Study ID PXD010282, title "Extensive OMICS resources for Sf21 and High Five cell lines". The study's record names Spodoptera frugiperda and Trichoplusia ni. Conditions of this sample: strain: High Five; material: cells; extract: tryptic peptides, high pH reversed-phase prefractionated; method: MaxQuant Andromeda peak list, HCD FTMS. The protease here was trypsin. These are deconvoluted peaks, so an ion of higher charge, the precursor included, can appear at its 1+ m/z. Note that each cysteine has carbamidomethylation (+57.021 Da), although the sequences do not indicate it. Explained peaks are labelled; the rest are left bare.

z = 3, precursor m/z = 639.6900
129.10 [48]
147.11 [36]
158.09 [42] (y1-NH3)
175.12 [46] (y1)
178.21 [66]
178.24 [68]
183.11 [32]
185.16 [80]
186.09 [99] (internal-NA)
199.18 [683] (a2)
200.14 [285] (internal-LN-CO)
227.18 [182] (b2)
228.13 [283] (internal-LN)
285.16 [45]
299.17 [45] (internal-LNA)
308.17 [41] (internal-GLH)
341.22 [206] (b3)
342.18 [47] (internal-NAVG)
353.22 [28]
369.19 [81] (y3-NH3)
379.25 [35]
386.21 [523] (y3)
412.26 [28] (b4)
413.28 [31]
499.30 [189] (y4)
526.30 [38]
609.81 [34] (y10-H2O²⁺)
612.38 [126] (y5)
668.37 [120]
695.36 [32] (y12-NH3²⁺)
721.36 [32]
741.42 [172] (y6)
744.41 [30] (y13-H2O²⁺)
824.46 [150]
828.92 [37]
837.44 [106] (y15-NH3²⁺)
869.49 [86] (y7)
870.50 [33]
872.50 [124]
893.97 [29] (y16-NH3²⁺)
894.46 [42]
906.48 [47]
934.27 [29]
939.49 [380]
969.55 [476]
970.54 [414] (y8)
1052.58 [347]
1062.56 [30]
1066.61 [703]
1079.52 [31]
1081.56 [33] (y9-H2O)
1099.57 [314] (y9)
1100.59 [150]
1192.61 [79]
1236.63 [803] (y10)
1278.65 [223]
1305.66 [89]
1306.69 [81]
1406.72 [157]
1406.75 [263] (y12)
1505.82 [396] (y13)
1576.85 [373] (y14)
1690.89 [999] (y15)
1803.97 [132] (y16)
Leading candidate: LLNAVGLHETQEILPNR, 99%
Formula: C84H141N25O26; Calculated monoisotopic mass: 1916.0480 Da; Precursor error: +0.1 ppm; Explained intensity: 65%; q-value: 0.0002; Residues whose order the peaks leave open: G6-L7, P15-N16